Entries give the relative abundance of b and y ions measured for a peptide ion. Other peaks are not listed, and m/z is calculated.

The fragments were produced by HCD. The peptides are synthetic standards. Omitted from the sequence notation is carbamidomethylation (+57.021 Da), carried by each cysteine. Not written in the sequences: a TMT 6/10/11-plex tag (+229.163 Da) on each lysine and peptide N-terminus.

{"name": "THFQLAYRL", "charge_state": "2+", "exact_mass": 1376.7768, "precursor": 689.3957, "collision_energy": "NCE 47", "ions": [[132.102, 2, "y1"], [288.203, 10, "y2"], [331.218, 54, "b1"], [372.206, 64, "b4++"], [428.748, 6, "b5++"], [451.266, 10, "y3"], [468.277, 100, "b2"], [522.303, 19, "y4"], [615.345, 49, "b3"], [635.388, 6, "y5"], [743.404, 31, "b4"], [763.446, 8, "y6"], [856.488, 6, "b5"], [910.515, 8, "y7"], [927.525, 5, "b6"], [1047.573, 7, "y8"]]}

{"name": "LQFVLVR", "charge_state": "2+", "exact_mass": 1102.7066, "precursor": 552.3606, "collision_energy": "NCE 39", "ions": [[175.119, 100, "y1"], [274.187, 6, "y2"], [343.254, 27, "b1"], [387.271, 6, "y3"], [471.313, 34, "b2"], [486.340, 7, "y4"], [618.381, 66, "b3"], [633.408, 12, "y5"], [717.450, 74, "b4"], [761.467, 28, "y6"], [830.534, 52, "b5"], [929.602, 14, "b6"]]}

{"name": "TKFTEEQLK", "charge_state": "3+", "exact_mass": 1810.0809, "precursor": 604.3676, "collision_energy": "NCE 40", "ions": [[331.218, 19, "b1"], [344.742, 23, "b2++"], [376.276, 100, "y1"], [418.276, 26, "b3++"], [468.800, 25, "b4++"], [489.360, 60, "y2"], [533.321, 48, "b5++"], [597.842, 59, "b6++"], [617.418, 44, "y3"], [661.871, 74, "b7++"], [688.476, 10, "b2"], [718.414, 16, "b8++"], [740.942, 13, "y8++"], [746.461, 38, "y4"], [835.544, 8, "b3"], [875.504, 24, "y5"], [936.592, 4, "b4"], [976.551, 26, "y6"], [1065.635, 15, "b5"], [1123.620, 22, "y7"], [1194.677, 18, "b6"], [1322.736, 15, "b7"], [1435.820, 4, "b8"]]}

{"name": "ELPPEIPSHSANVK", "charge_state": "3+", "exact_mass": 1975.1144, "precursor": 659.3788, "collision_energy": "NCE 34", "ions": [[359.213, 23, "b1"], [376.276, 39, "y1"], [442.761, 45, "y6++"], [472.297, 77, "b2"], [475.344, 19, "y2"], [486.277, 10, "y7++"], [534.804, 80, "y8++"], [569.350, 11, "b3"], [589.387, 34, "y3"], [591.346, 28, "y9++"], [615.340, 12, "b9++"], [658.856, 21, "b10++"], [660.424, 53, "y4"], [694.375, 5, "b11++"], [704.393, 3, "y11++"], [747.456, 77, "y5"], [751.396, 8, "b12++"], [752.920, 19, "y12++"], [795.445, 100, "b5"], [800.930, 4, "b13++"], [809.462, 3, "y13++"], [884.515, 10, "y6"], [908.529, 67, "b6"], [971.547, 12, "y7"], [1068.600, 23, "y8"], [1092.614, 13, "b8"], [1407.779, 2, "y11"]]}

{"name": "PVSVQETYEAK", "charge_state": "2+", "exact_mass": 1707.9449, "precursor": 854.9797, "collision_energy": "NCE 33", "ions": [[376.276, 75, "y1"], [426.291, 100, "b2"], [447.313, 100, "y2"], [513.323, 88, "b3"], [576.355, 38, "y3"], [612.392, 62, "b4"], [739.419, 38, "y4"], [740.450, 50, "b5"], [840.466, 62, "y5"], [869.493, 50, "b6"], [969.509, 25, "y6"], [970.541, 38, "b7"], [1097.568, 50, "y7"], [1133.604, 12, "b8"], [1196.636, 25, "y8"], [1262.647, 38, "b9"], [1283.668, 38, "y9"], [1333.684, 12, "b10"]]}

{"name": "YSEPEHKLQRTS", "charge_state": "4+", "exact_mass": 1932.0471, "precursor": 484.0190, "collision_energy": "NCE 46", "ions": [[207.098, 3, "y2"], [363.199, 7, "y3"], [393.234, 66, "b1"], [480.266, 91, "b2"], [481.303, 16, "y6++"], [491.257, 13, "y4"], [549.833, 18, "y7++"], [604.341, 34, "y5"], [609.308, 100, "b3"], [614.354, 9, "y8++"], [662.880, 10, "y9++"], [706.361, 10, "b4"], [835.404, 19, "b5"]]}